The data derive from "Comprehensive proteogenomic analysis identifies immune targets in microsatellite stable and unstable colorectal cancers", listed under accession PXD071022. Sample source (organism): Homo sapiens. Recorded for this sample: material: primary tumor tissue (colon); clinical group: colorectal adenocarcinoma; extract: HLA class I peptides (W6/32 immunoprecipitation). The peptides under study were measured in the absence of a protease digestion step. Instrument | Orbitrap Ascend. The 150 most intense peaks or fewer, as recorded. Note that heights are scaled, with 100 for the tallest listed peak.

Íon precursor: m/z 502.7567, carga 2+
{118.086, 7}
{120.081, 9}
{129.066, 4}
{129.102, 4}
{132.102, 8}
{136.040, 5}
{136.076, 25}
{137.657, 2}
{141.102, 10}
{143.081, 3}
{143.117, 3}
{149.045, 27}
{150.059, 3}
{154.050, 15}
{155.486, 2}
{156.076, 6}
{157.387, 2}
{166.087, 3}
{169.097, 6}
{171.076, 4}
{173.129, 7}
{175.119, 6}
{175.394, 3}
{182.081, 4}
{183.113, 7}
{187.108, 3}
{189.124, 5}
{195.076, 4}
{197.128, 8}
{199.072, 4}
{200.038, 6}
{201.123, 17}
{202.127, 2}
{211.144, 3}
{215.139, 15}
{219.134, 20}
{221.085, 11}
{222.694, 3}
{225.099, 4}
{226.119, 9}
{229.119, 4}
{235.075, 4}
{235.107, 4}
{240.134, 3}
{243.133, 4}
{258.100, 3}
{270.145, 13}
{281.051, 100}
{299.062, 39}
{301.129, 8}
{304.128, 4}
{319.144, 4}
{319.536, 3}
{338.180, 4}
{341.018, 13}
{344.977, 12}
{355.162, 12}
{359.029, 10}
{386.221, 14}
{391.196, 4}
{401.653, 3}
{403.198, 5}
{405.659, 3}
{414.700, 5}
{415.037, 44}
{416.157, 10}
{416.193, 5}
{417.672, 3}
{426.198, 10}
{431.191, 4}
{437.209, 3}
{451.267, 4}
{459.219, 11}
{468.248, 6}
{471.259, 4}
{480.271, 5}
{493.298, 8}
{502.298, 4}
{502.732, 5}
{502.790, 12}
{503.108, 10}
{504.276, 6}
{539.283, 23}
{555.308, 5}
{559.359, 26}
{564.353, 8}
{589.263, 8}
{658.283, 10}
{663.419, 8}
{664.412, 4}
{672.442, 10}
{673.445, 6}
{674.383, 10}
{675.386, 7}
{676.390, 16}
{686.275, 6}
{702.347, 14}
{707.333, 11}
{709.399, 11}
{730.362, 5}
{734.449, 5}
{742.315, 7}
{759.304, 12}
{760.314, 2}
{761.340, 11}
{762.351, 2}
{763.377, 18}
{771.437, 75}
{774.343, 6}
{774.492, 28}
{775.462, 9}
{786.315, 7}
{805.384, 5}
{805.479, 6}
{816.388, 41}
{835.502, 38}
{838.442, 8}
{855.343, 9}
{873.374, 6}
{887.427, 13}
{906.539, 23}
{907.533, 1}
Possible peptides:
1) IPQEAYNAV | very likely, 90%
Modified residues: none
Elemental formula: C45H69N11O15
Error: +1.4 ppm
Share of listed intensity explained: 11%
Cleavages seen: 6 of 8
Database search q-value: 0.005
Taxon: Homo sapiens
Neutral mass: 1003.499 Da
Residues the ladder does not order: I1-P2, Q3-E4
Assigned peaks:
118.086 y1
189.124 y2
211.144 b2
468.248 b4
539.283 b5
702.347 b6
816.388 b7
887.427 b8
136.076 imm Y